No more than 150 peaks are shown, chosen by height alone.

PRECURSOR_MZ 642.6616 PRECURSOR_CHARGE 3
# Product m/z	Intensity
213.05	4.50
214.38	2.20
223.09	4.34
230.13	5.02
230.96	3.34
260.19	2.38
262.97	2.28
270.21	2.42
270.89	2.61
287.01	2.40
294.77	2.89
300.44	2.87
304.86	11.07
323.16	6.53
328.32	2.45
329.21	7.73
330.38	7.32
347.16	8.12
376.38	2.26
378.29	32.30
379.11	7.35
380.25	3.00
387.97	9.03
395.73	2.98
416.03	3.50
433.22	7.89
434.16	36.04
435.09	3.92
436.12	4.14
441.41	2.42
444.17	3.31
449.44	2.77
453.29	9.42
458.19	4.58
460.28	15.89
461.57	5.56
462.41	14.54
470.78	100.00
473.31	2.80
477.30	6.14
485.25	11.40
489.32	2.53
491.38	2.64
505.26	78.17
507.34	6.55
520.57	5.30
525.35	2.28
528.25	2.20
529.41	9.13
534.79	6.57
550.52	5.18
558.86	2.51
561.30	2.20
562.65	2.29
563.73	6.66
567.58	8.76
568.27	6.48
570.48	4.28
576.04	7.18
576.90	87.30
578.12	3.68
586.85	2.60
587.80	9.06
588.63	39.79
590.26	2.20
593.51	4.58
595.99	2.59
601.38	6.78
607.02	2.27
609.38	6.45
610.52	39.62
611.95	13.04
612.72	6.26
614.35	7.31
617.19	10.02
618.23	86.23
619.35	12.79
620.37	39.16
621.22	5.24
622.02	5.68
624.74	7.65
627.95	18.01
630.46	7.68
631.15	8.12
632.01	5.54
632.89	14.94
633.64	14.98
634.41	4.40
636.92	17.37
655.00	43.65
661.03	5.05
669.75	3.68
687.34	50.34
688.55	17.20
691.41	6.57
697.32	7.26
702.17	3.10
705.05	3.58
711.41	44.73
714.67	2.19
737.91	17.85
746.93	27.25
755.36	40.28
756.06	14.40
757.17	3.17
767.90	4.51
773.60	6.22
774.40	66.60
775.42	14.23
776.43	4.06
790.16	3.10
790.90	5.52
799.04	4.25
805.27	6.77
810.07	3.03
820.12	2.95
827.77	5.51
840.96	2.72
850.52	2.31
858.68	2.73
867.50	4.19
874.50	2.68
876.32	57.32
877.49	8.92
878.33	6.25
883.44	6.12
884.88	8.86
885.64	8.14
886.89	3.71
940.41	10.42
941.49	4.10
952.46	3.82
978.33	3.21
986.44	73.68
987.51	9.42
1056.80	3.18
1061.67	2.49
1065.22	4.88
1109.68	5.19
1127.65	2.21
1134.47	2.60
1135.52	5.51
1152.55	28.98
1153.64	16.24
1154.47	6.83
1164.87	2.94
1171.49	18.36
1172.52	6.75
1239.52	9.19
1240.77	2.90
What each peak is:
mz,ion
347.16,y3+ +GDR
434.16,y4+ +S
505.26,y5+ +A
618.23,y6+ +L
755.36,y7+ +H
378.29,y7++
883.44,y8+ +Q
940.41,y9+ +G
470.78,y9++
1152.55,y11+ +PD
576.90,y11++
1239.52,y12+ +S
620.37,y12++
329.21,b1+ +(+229.16)-V
460.28,b2+ +M
687.34,b4+ +QV
774.40,b5+ +S
986.44,b7+ +PD
1171.49,b9+ +GQ
655.00,b10++ +H
711.41,b11++ +L
746.93,b12++ +A
876.32,b15++ +SGD
737.91,b12-H2O++
636.92,p-H2O+++
435.09,y4+ 13C
619.35,y6+ 13C
775.42,b5+ 13C
941.49,y9+ 13C
987.51,b7+ 13C
1153.64,y11+ 13C
1172.52,b9+ 13C
Candidates:
- (+229.16)-VMQVSPDGQHLASGDR (high, 99%)
Calculated mass: 1924.9628 Da
Error: +0.1 ppm
Bond coverage: 12 of 15
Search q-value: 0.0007
Observed mass: 1924.963 Da
Order not shown by the fragments: Q3-V4, P6-D7, G14-D15

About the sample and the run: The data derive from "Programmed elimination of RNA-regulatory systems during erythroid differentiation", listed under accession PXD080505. The study covers Homo sapiens and Mus musculus. Sample details: material: sorted blood reticulocytes; method: TMT multiplexed, SPS-MS3 with FAIMS; fraction: BPRP fraction 02. The proteins were cleaved with trypsin. For these spectra the fragmentation method was CID. Fragments were measured at unit resolution, so match them within 0.5 m/z.